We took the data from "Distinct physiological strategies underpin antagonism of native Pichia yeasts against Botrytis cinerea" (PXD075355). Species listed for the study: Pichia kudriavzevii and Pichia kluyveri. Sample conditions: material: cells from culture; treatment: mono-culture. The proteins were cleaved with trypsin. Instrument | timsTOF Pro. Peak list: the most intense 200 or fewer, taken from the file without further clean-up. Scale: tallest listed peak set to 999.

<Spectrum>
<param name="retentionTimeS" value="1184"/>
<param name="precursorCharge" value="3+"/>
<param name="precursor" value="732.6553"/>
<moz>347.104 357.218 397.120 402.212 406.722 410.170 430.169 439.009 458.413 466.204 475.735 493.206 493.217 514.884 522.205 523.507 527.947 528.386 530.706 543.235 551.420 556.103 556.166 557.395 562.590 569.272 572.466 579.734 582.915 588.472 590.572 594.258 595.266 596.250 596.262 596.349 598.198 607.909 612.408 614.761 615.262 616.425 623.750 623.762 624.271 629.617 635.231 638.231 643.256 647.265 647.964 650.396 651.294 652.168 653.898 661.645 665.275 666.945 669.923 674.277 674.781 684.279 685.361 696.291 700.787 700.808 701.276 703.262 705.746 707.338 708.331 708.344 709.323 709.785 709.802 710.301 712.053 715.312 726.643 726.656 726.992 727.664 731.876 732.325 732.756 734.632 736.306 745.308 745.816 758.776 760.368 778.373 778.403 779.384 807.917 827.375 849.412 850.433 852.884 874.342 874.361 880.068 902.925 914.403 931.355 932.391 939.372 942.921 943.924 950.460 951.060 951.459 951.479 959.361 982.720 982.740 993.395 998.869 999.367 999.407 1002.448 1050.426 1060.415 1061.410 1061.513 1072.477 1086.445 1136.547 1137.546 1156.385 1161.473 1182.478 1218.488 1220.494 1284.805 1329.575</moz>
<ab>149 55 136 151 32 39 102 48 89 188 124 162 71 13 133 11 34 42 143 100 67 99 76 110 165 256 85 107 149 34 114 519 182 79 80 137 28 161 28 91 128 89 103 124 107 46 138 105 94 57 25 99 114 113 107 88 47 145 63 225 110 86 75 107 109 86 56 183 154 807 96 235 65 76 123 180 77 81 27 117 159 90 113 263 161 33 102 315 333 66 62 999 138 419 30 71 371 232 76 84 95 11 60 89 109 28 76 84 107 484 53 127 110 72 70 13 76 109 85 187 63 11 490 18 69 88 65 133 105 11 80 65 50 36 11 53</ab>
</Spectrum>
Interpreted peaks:
| m/z | ion |
|---|---|
| 493.206 | y4+ |
| 594.258 | y5+ |
| 707.338 | y6+ |
| 778.373 | y7+ |
| 849.412 | y8+ |
| 950.460 | y9+ |
| 475.735 | y9++ |
| 1136.547 | y10+ |
| 430.169 | b3+ |
| 615.262 | b5+ |
| 874.342 | b7+ |
| 931.355 | b8+ |
| 1060.415 | b9+ |
| 530.706 | b9++ |
| 623.750 | b10++ |
| 674.277 | b11++ |
| 709.785 | b12++ |
| 745.308 | b13++ |
| 760.368 | y7-H2O+ |
| 943.924 | y17-NH3++ |
| 522.205 | b9-NH3++ |
| 665.275 | b11-H2O++ |
| 700.787 | b12-H2O++ |
| 701.276 | b12-NH3++ |
| 736.306 | b13-H2O++ |
| 726.656 | prec-H2O+++ |
| 595.266 | y5+ iso1 |
| 674.781 | b11++ iso1 |
| 708.344 | y6+ iso1 |
| 726.992 | prec-H2O+++ iso1 |
| 745.816 | b13++ iso1 |
| 951.459 | y9+ iso1 |
| 1061.410 | b9+ iso1 |
| 1137.546 | y10+ iso1 |
Proposed sequence: EYHNAVC[Carbamidomethyl]GEWTAALTDC[Carbamidomethyl]AK
Certainty: 0.99
Mods: carbamidomethylation on C7 and carbamidomethylation on C17
Chemical formula: C93H138N26O32S2
Mass error: +1.3 ppm
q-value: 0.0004
Order taken from the database: E1-H3, N4-A5, V6-C7, D16-K19